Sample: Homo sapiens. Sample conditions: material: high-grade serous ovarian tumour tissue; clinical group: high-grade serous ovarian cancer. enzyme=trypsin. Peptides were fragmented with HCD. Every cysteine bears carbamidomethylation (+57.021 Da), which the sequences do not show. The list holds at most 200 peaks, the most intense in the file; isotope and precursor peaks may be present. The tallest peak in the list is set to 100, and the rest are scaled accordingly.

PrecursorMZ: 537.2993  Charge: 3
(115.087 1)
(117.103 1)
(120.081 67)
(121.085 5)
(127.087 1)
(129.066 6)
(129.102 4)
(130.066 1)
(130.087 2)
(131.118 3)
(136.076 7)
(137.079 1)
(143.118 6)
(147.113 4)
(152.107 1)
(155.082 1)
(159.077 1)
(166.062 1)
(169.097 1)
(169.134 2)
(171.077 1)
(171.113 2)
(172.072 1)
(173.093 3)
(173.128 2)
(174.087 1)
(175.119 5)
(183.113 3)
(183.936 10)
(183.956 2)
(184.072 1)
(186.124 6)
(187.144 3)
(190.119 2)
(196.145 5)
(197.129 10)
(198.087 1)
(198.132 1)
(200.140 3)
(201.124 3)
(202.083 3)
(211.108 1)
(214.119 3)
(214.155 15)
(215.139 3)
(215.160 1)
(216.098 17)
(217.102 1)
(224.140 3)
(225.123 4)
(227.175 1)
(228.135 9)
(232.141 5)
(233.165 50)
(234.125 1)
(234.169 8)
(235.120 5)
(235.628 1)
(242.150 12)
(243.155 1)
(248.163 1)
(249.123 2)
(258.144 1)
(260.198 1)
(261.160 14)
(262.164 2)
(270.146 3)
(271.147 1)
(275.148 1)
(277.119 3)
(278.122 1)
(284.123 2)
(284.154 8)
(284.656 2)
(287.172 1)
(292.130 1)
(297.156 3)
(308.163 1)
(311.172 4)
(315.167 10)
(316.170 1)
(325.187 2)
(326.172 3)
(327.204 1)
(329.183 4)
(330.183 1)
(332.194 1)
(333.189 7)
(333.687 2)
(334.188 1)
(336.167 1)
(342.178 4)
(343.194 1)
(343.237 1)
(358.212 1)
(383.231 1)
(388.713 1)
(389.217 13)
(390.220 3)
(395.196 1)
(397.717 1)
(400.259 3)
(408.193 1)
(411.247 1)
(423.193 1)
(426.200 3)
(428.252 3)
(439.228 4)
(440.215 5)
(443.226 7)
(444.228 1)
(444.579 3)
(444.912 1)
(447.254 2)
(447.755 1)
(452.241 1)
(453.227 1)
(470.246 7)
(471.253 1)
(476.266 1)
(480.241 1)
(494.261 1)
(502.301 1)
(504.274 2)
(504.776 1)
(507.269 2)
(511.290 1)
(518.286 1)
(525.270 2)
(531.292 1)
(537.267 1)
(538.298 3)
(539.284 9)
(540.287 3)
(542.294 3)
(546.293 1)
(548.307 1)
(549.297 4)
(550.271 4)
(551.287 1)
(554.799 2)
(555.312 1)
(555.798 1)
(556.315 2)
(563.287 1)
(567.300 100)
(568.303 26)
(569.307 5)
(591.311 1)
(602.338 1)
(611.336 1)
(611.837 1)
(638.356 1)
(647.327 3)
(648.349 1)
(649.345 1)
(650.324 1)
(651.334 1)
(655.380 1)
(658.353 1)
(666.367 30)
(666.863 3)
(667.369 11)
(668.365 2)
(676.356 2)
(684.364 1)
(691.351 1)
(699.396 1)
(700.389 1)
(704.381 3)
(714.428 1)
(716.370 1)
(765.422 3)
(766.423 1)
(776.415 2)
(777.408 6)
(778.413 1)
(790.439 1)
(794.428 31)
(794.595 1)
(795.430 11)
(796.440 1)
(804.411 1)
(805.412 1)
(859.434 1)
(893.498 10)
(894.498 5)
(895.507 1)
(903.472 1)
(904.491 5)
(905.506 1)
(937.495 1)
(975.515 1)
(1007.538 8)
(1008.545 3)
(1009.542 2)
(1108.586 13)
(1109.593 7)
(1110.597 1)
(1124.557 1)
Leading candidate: FLQITNVQVPHTGR
ID confidence: 0.99
Chemical formula: C72H116N22O20
Monoisotopic mass: 1608.8736 Da
Error: +1.5 ppm
Organism: Homo sapiens
Measured neutral mass: 1608.876 Da
Stretches of unproven order: F1-L2
Fragment matches: imm(F) 120.081; imm(F) isotope 121.085; internal TG 159.077; internal VP-CO 169.134; y1 175.119; internal NV-CO 186.124; internal IT-CO 187.144; internal VP 197.129; internal TN-H2O 198.087; internal VP isotope 198.132; internal VQ-CO 200.140; internal NV 214.119; internal LQ-CO 214.155; internal IT 215.139; internal LQ-CO isotope 215.160; internal TN 216.098; internal TN isotope 217.102; internal VQ 228.135; y2 232.141; a2 233.165; a2 isotope 234.169; internal PH 235.120; y4++ 235.628; internal LQ 242.150; internal LQ isotope 243.155; b2 261.160; b2 isotope 262.164; y5-H2O++ 275.148; y5++ 284.154; y5++ isotope 284.656; internal TNV-H2O 297.156; internal ITN-H2O 311.172; internal TNV 315.167; internal TNV isotope 316.170; internal QVP 325.187; internal VQV 327.204; internal ITN 329.183; internal ITN isotope 330.183; y3 333.189; internal VPH 334.188; internal PHT 336.167; internal NVQ 342.178; y7-H2O++ 388.713; b3 389.217; b3 isotope 390.220; y7++ 397.717; internal ITNV 428.252; internal TNVQ 443.226; internal TNVQ isotope 444.228; y8++ 447.254; y8++ isotope 447.755; y4-H2O 452.241; y4 470.246; y4 isotope 471.253; b4 502.301; y9++ 504.274; y9++ isotope 504.776; precursor-H2O+++ 531.292; y5-NH3 550.271; y10++ 554.799; y5 567.300; y5 isotope 568.303; y5 2nd isotope 569.307; y11-H2O++ 602.338; y11++ 611.336; y11++ isotope 611.837; y6-NH3 649.345; y6 666.367; y6 isotope 667.369; y7-H2O 776.415; y7-NH3 777.408; y7-NH3 isotope 778.413; y7 794.428; y7 isotope 795.430; y7 2nd isotope 796.440; y8 893.498; y8 isotope 894.498; y8 2nd isotope 895.507; y9 1007.538; y9 isotope 1008.545; y9 2nd isotope 1009.542; y10 1108.586; y10 isotope 1109.593; y10 2nd isotope 1110.597